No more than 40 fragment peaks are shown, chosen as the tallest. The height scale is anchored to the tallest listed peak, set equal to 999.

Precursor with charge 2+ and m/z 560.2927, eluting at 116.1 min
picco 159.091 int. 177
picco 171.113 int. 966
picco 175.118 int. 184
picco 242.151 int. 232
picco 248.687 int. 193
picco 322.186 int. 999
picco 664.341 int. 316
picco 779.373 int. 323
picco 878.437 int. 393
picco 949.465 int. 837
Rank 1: AVAVDLNDFR
Probability: 0.99
Modified residues: none; Formula: C49H78N14O16; Mass error: -1.0 ppm; Intensity explained: 92%; Bond coverage: 6 of 9; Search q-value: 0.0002; Order not shown by the fragments: A1-V2, L6-D8
Fragment ions:
| m/z | ion |
|---|---|
| 171.113 | b2 |
| 175.118 | y1 |
| 242.151 | b3 |
| 322.186 | y2 |
| 664.341 | y5 |
| 779.373 | y6 |
| 878.437 | y7 |
| 949.465 | y8 |

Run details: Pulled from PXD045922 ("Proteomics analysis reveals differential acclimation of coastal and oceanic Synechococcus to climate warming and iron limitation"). Two marine Synechococcus strains, an oceanic isolate (clade II) and a coastal isolate (clade CB5), were acclimated in semi-continuous triplicate cultures to iron-replete or iron-limited conditions at 27°C and 30°C to study how warming and iron limitation jointly shape physiology and the proteome. Proteomes were compared between temperature and iron treatments within each strain. Sample conditions: organism: Synechococcus sp; material: cells; medium: Aquil synthetic seawater. Protease for the digest: trypsin. The measurements were made on Q Exactive.